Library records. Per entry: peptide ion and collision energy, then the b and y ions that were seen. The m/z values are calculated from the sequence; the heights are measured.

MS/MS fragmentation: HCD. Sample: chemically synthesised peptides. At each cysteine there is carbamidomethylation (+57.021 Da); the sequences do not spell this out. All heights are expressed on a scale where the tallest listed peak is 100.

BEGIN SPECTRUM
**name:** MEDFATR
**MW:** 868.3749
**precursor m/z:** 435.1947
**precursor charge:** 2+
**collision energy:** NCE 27
|m/z|rel. int.|label|
|:---|:---|:---|
|609.299|100|y5|
|738.342|61|y6|
|494.272|31|y4|
|261.090|25|b2|
|347.204|15|y3|
|376.117|10|b3|
|276.167|5|y2|
|175.119|4|y1|
|247.640|1|y4++|
|523.186|1|b4|
END SPECTRUM

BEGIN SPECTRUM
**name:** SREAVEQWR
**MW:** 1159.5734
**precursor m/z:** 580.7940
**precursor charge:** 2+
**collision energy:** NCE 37
|m/z|rel. int.|label|
|:---|:---|:---|
|917.448|100|y7|
|175.119|86|y1|
|672.331|86|b6|
|800.390|81|b7|
|788.405|72|y6|
|618.299|59|y4|
|489.257|48|y3|
|543.289|45|b5|
|717.368|43|y5|
|244.140|26|b2|
|361.198|19|y2|
|444.220|16|b4|
|986.469|14|b8|
|373.183|12|b3|
|537.278|11|y8++|
|336.669|5|b6++|
|493.738|3|b8++|
END SPECTRUM

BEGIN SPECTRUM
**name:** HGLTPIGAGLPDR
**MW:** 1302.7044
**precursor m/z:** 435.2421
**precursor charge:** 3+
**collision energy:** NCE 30
|m/z|rel. int.|label|
|:---|:---|:---|
|685.363|100|y7|
|409.219|90|b4|
|387.199|79|y3|
|557.304|59|y5|
|175.119|31|y1|
|676.378|27|b7|
|804.436|17|b9|
|628.341|13|y6|
|253.640|10|b5++|
|619.356|10|b6|
|308.172|8|b3|
|194.103|8|y3++|
|500.283|8|y4|
|195.088|7|b2|
|338.692|6|b7++|
|506.272|5|b5|
|798.447|4|y8|
|374.211|3|b8++|
|310.182|2|b6++|
|250.645|2|y4++|
|402.722|2|b9++|
|747.415|1|b8|
|205.113|1|b4++|
END SPECTRUM

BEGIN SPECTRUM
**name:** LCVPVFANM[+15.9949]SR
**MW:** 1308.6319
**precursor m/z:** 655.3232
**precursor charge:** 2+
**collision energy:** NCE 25
|m/z|rel. int.|label|
|:---|:---|:---|
|937.456|100|y8|
|274.122|55|b2|
|373.190|28|b3|
|469.232|26|y8++|
|518.766|15|y9++|
|1036.524|14|y9|
|741.335|10|y6|
|594.266|5|y5|
|840.403|3|y7|
|523.229|2|y4|
|569.312|2|b5|
|470.243|1|b4|
|598.781|1|y10++|
|716.380|1|b6|
|1196.555|1|y10|
|175.119|1|y1|
|787.417|1|b7|
|262.151|1|y2|
|409.186|1|y3|
|371.171|1|y6++|
|420.705|1|y7++|
|1048.495|1|b9|
|1135.527|1|b10|
END SPECTRUM

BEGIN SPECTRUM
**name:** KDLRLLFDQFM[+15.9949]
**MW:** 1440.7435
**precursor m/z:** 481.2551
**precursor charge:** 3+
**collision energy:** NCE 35
|m/z|rel. int.|label|
|:---|:---|:---|
|166.053|100|y1|
|501.293|34|b8++|
|565.322|32|b9++|
|313.122|18|y2|
|1001.578|11|b8|
|443.779|7|b7++|
|1129.636|6|b9|
|886.551|6|b7|
|638.856|5|b10++|
|370.245|4|b6++|
|739.482|4|b6|
|244.129|3|b2|
|513.314|2|b4|
|313.703|1|b5++|
|357.213|1|b3|
|257.161|1|b4++|
END SPECTRUM

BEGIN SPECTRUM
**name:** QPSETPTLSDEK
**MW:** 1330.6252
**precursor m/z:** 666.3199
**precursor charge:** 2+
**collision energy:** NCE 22
|m/z|rel. int.|label|
|:---|:---|:---|
|789.399|100|y7|
|890.447|27|y8|
|478.214|20|y4|
|1106.521|9|y10|
|276.155|8|y2|
|553.764|8|y10++|
|391.182|5|y3|
|591.298|5|y5|
|602.291|4|y11++|
|445.727|3|y8++|
|147.113|3|y1|
|692.346|3|y6|
|1019.489|2|y9|
|395.203|2|y7++|
|1056.484|2|b10|
|640.294|1|b6|
|226.119|1|b2|
|543.241|1|b5|
|313.151|1|b3|
END SPECTRUM